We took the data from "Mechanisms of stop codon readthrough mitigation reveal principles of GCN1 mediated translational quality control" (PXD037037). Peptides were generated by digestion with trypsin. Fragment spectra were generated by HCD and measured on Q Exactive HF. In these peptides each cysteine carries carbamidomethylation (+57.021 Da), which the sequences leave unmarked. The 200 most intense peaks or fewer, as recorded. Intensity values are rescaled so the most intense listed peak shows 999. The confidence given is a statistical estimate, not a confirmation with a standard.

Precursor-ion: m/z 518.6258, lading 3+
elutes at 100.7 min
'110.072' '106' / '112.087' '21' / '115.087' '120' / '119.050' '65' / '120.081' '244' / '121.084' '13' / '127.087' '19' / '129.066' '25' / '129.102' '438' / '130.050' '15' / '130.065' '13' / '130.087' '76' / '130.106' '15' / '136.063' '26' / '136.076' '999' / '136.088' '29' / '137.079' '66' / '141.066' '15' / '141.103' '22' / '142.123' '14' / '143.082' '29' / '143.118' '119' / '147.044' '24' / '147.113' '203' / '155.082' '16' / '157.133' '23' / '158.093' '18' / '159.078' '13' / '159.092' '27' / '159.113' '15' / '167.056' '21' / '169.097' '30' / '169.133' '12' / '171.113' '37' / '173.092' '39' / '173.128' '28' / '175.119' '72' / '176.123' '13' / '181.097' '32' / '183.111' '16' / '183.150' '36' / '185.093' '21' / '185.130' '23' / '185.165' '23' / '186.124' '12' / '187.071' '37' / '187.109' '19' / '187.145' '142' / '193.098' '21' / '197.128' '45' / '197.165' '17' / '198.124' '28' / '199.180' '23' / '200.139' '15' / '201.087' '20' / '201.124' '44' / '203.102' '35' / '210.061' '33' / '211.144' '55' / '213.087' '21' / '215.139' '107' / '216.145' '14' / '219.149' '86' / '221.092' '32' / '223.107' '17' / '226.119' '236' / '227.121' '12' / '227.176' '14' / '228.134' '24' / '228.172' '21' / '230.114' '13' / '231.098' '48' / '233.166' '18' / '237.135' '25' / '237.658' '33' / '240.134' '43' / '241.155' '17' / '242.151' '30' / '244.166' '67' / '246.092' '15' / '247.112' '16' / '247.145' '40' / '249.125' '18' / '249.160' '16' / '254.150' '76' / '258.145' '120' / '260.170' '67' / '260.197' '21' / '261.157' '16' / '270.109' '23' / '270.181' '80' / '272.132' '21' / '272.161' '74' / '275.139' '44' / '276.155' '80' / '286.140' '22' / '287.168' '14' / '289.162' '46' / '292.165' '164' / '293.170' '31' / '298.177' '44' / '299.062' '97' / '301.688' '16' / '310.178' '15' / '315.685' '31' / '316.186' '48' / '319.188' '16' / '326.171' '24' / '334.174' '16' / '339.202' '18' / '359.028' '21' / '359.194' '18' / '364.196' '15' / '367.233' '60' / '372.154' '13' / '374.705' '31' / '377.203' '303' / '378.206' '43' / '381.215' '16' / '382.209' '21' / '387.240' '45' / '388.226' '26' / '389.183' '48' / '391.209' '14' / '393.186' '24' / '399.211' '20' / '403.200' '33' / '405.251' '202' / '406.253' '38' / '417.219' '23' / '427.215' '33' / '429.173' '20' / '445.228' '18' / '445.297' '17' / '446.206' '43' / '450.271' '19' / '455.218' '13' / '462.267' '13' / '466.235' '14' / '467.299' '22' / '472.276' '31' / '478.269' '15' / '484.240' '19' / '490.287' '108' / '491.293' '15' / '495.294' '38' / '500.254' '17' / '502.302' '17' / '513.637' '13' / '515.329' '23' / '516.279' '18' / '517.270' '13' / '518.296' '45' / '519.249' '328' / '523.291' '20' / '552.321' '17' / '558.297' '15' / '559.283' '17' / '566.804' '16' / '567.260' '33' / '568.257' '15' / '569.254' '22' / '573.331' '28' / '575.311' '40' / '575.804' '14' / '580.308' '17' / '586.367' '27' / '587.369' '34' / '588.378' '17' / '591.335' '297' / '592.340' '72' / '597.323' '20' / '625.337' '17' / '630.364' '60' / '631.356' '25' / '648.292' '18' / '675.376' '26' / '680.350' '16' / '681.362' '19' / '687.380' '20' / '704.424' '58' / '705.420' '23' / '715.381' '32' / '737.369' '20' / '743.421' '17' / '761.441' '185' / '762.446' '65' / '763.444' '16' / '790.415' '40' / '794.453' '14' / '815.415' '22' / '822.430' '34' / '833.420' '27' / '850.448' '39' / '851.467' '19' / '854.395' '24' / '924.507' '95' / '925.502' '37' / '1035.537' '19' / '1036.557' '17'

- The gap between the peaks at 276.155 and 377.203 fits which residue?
  The residue matching the gap of 101.048 is threonine (T), residue mass 101.048.

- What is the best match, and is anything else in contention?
  1. YKIPQYGITLTEK (near certain, 99%)

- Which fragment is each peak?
  129.102 y1-H2O, 130.087 y1-NH3, 136.076 imm. Y, 137.079 imm. Y M+1, 143.118 internal GI-CO, 147.113 y1, 171.113 internal GI, 183.150 internal IP-CO, 187.145 internal IT-CO, 193.098 internal YG-CO, 197.128 internal IT-H2O, 198.124 internal PQ-CO, 203.102 internal TE-CO, 211.144 internal IP, 213.087 internal TE-H2O, 215.139 internal IT, 216.145 internal IT M+1, 221.092 internal YG, 226.119 internal PQ, 227.121 internal PQ M+1, 231.098 internal TE, 237.135 y4-NH3++, 254.150 internal GIT-H2O, 258.145 y2-H2O, 272.161 internal GIT, 275.139 b2-NH3, 276.155 y2, 287.168 y5-H2O++, 292.165 b2, 293.170 b2 M+1, 298.177 internal TLT-H2O, 315.685 b5++, 316.186 internal TLT, 334.174 internal YGI, 339.202 internal IPQ, 359.194 y3-H2O, 377.203 y3, 378.206 y3 M+1, 387.240 b3-H2O, 388.226 b3-NH3, 389.183 internal PQY, 405.251 b3, 406.253 b3 M+1, 445.228 internal TLTE, 446.206 internal PQYG, 467.299 internal KIPQ, 472.276 y4-H2O, 490.287 y4, 491.293 y4 M+1, 502.302 b4, 566.804 y10-NH3++, 575.311 y10++, 591.335 y5, 592.340 y5 M+1, 630.364 b5, 704.424 y6, 761.441 y7, 762.446 y7 M+1, 763.444 y7 M+2, 833.420 b7-NH3, 850.448 b7, 924.507 y8, 925.502 y8 M+1, 1035.537 y9-NH3

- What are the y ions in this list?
  y1, y2, y3, y4, y5, y6, y7, y8 and y10.